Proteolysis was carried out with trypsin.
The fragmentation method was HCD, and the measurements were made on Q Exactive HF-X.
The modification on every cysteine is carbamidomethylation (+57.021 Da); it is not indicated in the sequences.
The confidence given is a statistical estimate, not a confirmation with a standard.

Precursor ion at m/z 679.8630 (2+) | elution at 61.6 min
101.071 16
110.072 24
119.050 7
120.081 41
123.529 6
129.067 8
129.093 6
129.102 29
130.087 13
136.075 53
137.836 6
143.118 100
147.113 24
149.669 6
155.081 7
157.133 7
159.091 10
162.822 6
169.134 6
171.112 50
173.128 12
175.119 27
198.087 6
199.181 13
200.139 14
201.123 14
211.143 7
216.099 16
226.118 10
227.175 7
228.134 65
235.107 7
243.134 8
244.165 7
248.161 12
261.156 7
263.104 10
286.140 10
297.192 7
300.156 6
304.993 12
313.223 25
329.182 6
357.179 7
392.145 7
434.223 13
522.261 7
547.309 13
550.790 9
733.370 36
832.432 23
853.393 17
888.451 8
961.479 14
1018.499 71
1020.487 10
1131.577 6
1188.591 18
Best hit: AVGIGEVGELADTK - 99%
Theoretical neutral mass: 1357.7089 Da; Explained intensity: 53%; Bond coverage: 10 of 13; Precursor neutral mass: 1357.711 Da; Residues the ladder does not order: A1-V2, G8-E9, A11-D12
Fragment assignments:
101.071 16 none
110.072 24 none
119.050 7 none
120.081 41 none
123.529 6 none
129.067 8 none
129.093 6 none
129.102 29 y1-18
130.087 13 y1-17
136.075 53 none
137.836 6 none
143.118 100 a2
147.113 24 y1
149.669 6 none
155.081 7 none
157.133 7 none
159.091 10 none
162.822 6 none
169.134 6 none
171.112 50 b2
173.128 12 none
175.119 27 none
198.087 6 none
199.181 13 none
200.139 14 a3
201.123 14 none
211.143 7 none
216.099 16 none
226.118 10 none
227.175 7 none
228.134 65 b3
235.107 7 none
243.134 8 EL internal
244.165 7 none
248.161 12 y2
261.156 7 none
263.104 10 none
286.140 10 GEV internal
297.192 7 none
300.156 6 IGE internal
304.993 12 none
313.223 25 none
329.182 6 none
357.179 7 none
392.145 7 none
434.223 13 y4
522.261 7 none
547.309 13 y5
550.790 9 none
733.370 36 y7
832.432 23 y8
853.393 17 none
888.451 8 none
961.479 14 y9
1018.499 71 y10
1020.487 10 none
1131.577 6 y11
1188.591 18 y12